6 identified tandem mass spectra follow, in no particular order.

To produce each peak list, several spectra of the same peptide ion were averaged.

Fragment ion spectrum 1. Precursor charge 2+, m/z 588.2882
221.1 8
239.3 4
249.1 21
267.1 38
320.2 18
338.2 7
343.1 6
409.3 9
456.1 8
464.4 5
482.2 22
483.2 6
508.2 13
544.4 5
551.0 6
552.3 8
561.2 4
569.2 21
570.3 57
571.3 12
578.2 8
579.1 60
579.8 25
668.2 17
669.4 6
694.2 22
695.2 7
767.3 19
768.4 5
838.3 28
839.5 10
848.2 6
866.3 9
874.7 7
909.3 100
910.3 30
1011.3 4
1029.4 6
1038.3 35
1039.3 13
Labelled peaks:
- y4, 482.2
- y6, 668.2
- y7, 767.3
- y8, 838.3
- y9, 909.3
- y10, 1038.3
- b2, 267.1
- b3, 338.2
- b5, 508.2
- b7, 694.2
- b9, 866.3
- b10, 1029.4
- b2-H2O, 249.1
- b6-H2O, 561.2
- b9-H2O, 848.2
- b10-H2O, 1011.3
- y4 isotope, 483.2
- b7 isotope, 695.2
- y7 isotope, 768.4
- y9 isotope, 910.3
- y10 isotope, 1039.3
First choice: HEAAVADATYK
Match confidence: 0.99

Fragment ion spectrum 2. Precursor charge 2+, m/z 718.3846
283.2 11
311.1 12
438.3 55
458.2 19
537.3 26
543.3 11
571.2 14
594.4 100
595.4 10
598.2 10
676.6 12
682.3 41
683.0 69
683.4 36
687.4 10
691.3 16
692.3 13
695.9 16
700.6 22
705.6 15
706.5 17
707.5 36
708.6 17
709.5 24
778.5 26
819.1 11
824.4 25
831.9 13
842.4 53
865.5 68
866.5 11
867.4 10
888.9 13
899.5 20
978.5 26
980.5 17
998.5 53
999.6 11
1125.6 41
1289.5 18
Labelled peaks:
- y3, 438.3
- y4, 537.3
- y5, 594.4
- y6, 707.5
- y7, 778.5
- y8, 865.5
- y9, 978.5
- y10, 1125.6
- b2, 311.1
- b3, 458.2
- b4, 571.2
- b7, 842.4
- b8, 899.5
- b9, 998.5
- b7-H2O, 824.4
- b9-H2O, 980.5
- a2, 283.2
- a4, 543.3
- precursor-H2O++, 709.5
- y5 isotope, 595.4
- y6 isotope, 708.6
- y8 isotope, 866.5
- b9 isotope, 999.6
First choice: FYFISALGVYQK
Match confidence: 0.99

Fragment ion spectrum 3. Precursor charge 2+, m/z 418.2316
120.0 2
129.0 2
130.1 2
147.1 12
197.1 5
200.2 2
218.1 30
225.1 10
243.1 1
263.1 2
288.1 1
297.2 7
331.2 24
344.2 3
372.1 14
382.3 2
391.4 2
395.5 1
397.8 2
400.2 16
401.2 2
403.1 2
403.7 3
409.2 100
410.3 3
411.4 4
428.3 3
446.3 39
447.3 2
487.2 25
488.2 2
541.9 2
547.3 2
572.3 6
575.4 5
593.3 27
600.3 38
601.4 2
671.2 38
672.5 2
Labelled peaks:
- y1, 147.1
- y2, 218.1
- y3, 331.2
- y4, 446.3
- y5, 593.3
- y5++, 297.2
- y1-NH3, 130.1
- y4-H2O, 428.3
- y5-H2O, 575.4
- b2-H2O, 225.1
- b3-H2O, 372.1
- b4-H2O, 487.2
- b5-H2O, 600.3
- precursor-H2O++, 409.2
- y4 isotope, 447.3
- b4-H2O isotope, 488.2
- b5-H2O isotope, 601.4
First choice: ELFDLAK
Match confidence: 0.99

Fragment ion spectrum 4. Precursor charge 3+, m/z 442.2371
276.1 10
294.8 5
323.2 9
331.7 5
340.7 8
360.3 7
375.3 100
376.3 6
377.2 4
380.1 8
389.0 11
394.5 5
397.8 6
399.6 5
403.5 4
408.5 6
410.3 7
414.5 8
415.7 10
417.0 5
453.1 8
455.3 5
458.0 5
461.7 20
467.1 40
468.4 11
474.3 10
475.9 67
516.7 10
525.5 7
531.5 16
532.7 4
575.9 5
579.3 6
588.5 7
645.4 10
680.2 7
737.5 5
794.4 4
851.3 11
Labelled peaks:
- y2, 276.1
- y3, 375.3
- y4, 474.3
- y5, 531.5
- y6, 588.5
- y6++, 294.8
- y7, 645.4
- y7++, 323.2
- b3, 380.1
- b5, 579.3
- b6, 680.2
- b6++, 340.7
- b7, 737.5
- b8, 794.4
- b8++, 397.8
- b9, 851.3
- b10++, 475.9
- b11++, 525.5
- b12++, 575.9
- b10-H2O++ or b10-NH3++, 467.1
- b11-H2O++ or b11-NH3++, 516.7
- y3 isotope, 376.3
First choice: EHLQATGGGVVTR
Match confidence: 0.99

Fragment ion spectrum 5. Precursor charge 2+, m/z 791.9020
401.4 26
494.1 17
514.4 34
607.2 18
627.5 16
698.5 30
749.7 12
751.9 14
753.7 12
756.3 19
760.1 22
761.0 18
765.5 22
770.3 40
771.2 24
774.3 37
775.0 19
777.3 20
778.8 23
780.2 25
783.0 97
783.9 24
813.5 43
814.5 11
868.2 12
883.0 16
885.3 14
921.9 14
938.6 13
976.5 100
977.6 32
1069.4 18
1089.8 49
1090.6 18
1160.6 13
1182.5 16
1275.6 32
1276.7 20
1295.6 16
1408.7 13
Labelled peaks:
- y3, 401.4
- y4, 514.4
- y5, 627.5
- y6, 698.5
- y7, 813.5
- y8, 976.5
- y9, 1089.8
- y10, 1160.6
- y11, 1275.6
- b4, 494.1
- b5, 607.2
- b6, 770.3
- b7, 885.3
- b9, 1069.4
- b10, 1182.5
- b11, 1295.6
- b12, 1408.7
- precursor-H2O++, 783.0
- b6 isotope, 771.2
- y7 isotope, 814.5
- y8 isotope, 977.6
- y11 isotope, 1276.7
First choice: C(+57.02)M(+15.99)DALYDALLLLR
Match confidence: 0.99

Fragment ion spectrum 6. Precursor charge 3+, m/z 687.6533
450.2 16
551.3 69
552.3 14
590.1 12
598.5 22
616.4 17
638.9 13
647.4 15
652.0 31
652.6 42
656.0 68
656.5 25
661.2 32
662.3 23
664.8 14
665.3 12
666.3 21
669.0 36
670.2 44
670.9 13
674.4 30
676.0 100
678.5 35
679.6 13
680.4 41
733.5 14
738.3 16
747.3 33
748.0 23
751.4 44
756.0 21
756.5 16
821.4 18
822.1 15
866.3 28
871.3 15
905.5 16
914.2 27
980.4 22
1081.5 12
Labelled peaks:
- y3, 450.2
- y4, 551.3
- y5, 680.4
- y6, 751.4
- y7, 866.3
- y8, 980.4
- y11++, 661.2
- y14++, 821.4
- y16++, 914.2
- y17+++, 638.9
- b10, 1081.5
- b11++, 598.5
- b12++, 656.0
- b14++, 756.0
- y4 isotope, 552.3
First choice: FSNAPHSINLNDAETM(+15.99)QR
Match confidence: 0.99

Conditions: Biological source: Schizosaccharomyces pombe. MS2 fragmentation method: CID. Low-resolution MS/MS; allow 0.5 m/z on fragment masses.